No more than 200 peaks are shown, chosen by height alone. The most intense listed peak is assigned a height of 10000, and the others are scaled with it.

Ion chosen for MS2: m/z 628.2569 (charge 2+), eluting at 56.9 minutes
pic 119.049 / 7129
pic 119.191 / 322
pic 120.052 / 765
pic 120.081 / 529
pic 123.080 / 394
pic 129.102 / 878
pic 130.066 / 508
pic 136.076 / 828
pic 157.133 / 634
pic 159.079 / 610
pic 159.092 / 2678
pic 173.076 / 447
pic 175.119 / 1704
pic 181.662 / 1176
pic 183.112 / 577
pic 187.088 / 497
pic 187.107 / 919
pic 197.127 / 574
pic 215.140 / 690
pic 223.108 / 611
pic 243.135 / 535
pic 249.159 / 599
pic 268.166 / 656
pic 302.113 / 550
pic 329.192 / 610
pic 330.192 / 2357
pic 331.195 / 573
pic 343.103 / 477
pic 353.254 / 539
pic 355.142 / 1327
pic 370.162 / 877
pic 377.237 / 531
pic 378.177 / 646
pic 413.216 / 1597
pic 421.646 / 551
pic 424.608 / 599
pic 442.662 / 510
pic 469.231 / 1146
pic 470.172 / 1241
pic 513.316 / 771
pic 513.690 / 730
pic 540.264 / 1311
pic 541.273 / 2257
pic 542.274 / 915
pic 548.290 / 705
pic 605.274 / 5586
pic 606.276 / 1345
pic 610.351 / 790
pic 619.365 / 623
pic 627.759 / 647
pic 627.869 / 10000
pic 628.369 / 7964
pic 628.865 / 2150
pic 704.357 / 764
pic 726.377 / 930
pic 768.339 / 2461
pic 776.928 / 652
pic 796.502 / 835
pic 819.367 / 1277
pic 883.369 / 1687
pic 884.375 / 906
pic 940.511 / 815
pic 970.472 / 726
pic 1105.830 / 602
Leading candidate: EGWDYPDM[Oxidation]AR (90%)
Share of listed intensity explained: 30%
Bonds covered: 4 of 9
Organism: Mycobacterium tuberculosis
Order not shown by the fragments: E1-W3, P6-A9
What each peak is: 136.076: Imm-Y, 159.079: a2, 159.092: Imm-W, 175.119: y1, 329.192: y3-64, 355.142: b3-18, 470.172: b4-18, 541.273: y5-64, 542.274: y5-64 iso1, 605.274: y5, 606.276: y5 iso1, 768.339: y6, 819.367: y7-64, 883.369: y7, 884.375: y7 iso1

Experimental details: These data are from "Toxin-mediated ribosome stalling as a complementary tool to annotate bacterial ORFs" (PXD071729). The sample is from Mycobacterium tuberculosis H37Rv. Cleavage enzyme: trypsin. Tandem mass spectra were obtained on Orbitrap Eclipse.